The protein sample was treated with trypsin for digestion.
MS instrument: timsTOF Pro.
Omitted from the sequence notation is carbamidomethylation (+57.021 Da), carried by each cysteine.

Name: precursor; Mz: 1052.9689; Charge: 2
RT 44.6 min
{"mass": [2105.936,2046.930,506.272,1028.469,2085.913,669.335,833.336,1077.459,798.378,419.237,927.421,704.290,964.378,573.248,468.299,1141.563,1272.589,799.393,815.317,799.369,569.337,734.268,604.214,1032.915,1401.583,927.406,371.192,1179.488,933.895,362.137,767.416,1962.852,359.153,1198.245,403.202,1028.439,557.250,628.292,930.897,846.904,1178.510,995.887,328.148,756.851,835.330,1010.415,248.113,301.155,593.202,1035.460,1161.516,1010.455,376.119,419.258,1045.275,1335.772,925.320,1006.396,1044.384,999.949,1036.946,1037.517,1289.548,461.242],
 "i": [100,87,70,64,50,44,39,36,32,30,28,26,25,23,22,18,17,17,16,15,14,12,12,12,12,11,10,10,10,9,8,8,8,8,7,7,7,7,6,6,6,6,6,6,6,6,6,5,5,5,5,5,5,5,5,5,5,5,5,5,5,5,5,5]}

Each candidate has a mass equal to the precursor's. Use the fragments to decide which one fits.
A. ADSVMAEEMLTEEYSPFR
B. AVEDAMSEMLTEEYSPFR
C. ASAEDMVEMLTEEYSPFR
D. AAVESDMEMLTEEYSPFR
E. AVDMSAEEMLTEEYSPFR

D, AAVESDMEMLTEEYSPFR.

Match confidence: 0.99
Ions assigned: 371.192 (b4); 376.119 (int(DME)); 419.237 (y3); 506.272 (y4); 573.248 (b6); 628.292 (y10-NH3^2+); 669.335 (y5); 704.290 (b7); 798.378 (y6); 815.317 (b8-H2O); 833.336 (b8); 927.421 (y7); 964.378 (b9); 1010.455 (y8-H2O); 1028.469 (y8); 1077.459 (b10); 1141.563 (y9); 1178.510 (b11); 1272.589 (y10); 1289.548 (b12-H2O); 1962.852 (y16)